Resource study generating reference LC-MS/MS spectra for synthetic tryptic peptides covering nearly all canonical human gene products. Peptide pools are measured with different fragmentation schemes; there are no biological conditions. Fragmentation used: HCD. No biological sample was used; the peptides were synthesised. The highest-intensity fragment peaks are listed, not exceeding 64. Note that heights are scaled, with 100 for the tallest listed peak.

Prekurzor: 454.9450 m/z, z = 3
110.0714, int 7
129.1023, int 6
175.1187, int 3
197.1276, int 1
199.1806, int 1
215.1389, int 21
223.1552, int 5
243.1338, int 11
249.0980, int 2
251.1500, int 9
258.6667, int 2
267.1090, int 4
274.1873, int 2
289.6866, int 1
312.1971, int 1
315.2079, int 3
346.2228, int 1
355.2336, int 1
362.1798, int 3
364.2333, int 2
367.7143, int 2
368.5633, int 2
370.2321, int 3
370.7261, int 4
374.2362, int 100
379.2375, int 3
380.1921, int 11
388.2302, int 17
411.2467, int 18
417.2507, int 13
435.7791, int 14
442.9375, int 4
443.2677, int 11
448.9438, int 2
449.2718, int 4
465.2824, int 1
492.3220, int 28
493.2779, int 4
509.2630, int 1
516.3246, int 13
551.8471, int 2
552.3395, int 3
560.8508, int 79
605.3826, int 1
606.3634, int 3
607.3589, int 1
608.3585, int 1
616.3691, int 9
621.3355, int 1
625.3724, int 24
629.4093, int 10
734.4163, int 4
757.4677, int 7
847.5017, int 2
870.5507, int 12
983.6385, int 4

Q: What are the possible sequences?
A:
* LEHLLQLKNVR 0.99

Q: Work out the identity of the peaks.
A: 374.2362 is y9^3+ | 560.8508 is y9^2+ | 492.3220 is y8^2+ | 625.3724 is y10^2+ | 215.1389 is a2 | 388.2302 is y3 | 435.7791 is y7^2+ | 417.2507 is y10^3+ | 516.3246 is y4 | 870.5507 is y7 | 380.1921 is b3 | 243.1338 is b2 | 629.4093 is y5 | 251.1500 is internal HL | 616.3691 is y10-H2O^2+ | 110.0714 is H immonium | 757.4677 is y6 | 223.1552 is internal HL-CO | 370.7261 is y6-NH3^2+ | 449.2718 is precursor-NH3^3+ | 983.6385 is y8 | 734.4163 is b6 | 267.1090 is internal EH | 493.2779 is b4 | 606.3634 is b5 | 379.2375 is y6^2+ | 175.1187 is y1 | 552.3395 is y9-NH3^2+ | 362.1798 is b3-H2O | 315.2079 is y5^2+ | 448.9438 is precursor-H2O^3+ | 249.0980 is internal EH-H2O | 258.6667 is y4^2+ | 367.7143 is b6^2+ | 364.2333 is internal HLL | 274.1873 is y2 | 847.5017 is b7 | 465.2824 is a4 | 355.2336 is internal LLQ